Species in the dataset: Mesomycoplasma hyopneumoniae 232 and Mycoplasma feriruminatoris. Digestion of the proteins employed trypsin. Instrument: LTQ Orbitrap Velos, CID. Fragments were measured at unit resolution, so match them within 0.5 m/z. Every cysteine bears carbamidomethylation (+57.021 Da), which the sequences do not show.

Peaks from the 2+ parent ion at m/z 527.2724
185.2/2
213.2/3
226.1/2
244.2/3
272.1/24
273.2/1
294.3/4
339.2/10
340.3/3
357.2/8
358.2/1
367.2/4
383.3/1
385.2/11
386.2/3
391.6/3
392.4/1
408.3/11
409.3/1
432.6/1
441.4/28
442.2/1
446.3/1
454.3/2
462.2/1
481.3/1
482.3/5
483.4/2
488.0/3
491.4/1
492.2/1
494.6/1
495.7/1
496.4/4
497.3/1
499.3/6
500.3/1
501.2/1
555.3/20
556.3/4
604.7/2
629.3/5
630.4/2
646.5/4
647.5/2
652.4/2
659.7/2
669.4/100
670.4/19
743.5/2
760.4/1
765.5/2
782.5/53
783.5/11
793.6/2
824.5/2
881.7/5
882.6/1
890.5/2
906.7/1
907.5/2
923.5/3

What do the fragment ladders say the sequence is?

The neutral mass is 1052.530 Da for the 2+ precursor at m/z 527.2724.

y ladder, starting at 19.018 for water plus a proton, read from the C-terminus:
y2 294.3: +275.3 = perhaps C(+57.02) + D, or F + K/Q, or K/Q + M(+15.99) (order unknown)
y3 408.3: +114.0 = N
y4 555.3: +147.0 = F
y5 669.4: +114.1 = N
y6 782.5: +113.1 = L/I
y7 881.7: +99.2 = V
From the final y ion to the whole peptide (MH+): 171.8 = perhaps A + T, or D + G (order unknown)

Reading from the N-terminal end, the b series starts at a proton (1.007):
b(n) 272.1: +271.1 = perhaps D + R (order unknown)
b(n) 385.2: +113.1 = L/I
b(n) 499.3: +114.1 = N
b(n) 907.5: +408.2 = residues left unassigned
Between the last b ion and the whole peptide (MH+ - H2O): 128.0 = K/Q

Between the cleavages of b 907.5 and y 294.3, by the precursor mass: 147.3 = F

Combined: [171.8 Da]VLNFNF(K/Q). These steps give only the mass of each gap. L stands for leucine or isoleucine, which have the same mass.

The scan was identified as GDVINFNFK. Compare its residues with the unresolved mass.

The gap of 171.8 is GD, calculated 172.048.
Its calculated mass is 1052.529 Da, and the precursor gives 1052.530.

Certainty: secure, 99%
Annotated peaks: {"669.4": "y5", "782.5": "y6", "441.4": "y7++", "272.1": "b3", "555.3": "y4", "670.4": "y5 isotope", "385.2": "b4", "783.5": "y6 isotope", "408.3": "y3", "357.2": "a4", "499.3": "b5", "881.7": "y7", "629.3": "b6-NH3", "482.3": "b5-NH3", "294.3": "y2", "556.3": "y4 isotope", "367.2": "b4-H2O", "244.2": "a3", "386.2": "b4 isotope", "652.4": "y5-NH3", "890.5": "b8-NH3", "743.5": "b7-NH3", "907.5": "b8", "483.4": "b5-NH3 isotope", "630.4": "b6-NH3 isotope", "409.3": "y3 isotope", "882.6": "y7 isotope", "500.3": "b5 isotope"}